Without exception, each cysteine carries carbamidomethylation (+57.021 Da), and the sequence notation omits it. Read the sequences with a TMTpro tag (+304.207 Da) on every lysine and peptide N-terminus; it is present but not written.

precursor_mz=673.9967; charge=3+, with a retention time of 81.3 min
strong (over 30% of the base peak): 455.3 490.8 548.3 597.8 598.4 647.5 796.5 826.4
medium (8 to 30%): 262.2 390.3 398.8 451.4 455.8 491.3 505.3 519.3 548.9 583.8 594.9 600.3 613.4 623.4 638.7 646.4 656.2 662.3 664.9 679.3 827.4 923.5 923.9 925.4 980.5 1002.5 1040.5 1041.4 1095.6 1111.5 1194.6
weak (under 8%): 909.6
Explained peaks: 262.2 = y2, 390.3 = y3, 490.8 = b6++, 505.3 = b2, 519.3 = y4, 548.3 = b7++, 597.8 = b8++, 662.3 = y5-NH3 or b9-H2O++, 679.3 = y5, 796.5 = b4, 826.4 = y6, 827.4 = y6 13C, 909.6 = b5, 923.5 = b13++, 925.4 = y7, 980.5 = b6, 1040.5 = y8, 1041.4 = y8 13C, 1095.6 = b7, 1111.5 = y9, 1194.6 = b8
Proposed peptide: EAYQLADVFCEQSR - almost certain
Mass error: -0.5 ppm
Matched intensity: 65%
Protein: Butyryl-CoA dehydrogenase (KY5_5837, A0A291QHD7)
Protein's organism: Streptomyces formicae
Stretches of unproven order: E1-A2, Y3-Q4

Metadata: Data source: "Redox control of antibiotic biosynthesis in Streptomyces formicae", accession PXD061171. The sample originates from Streptomyces formicae. Sample conditions: material: whole-cell biomass; medium: SFM agar; time: 5 days growth. enzyme=trypsin. Note that the data were acquired on Orbitrap Eclipse with CID fragmentation. Fragments were measured at unit resolution, so match them within 0.5 m/z.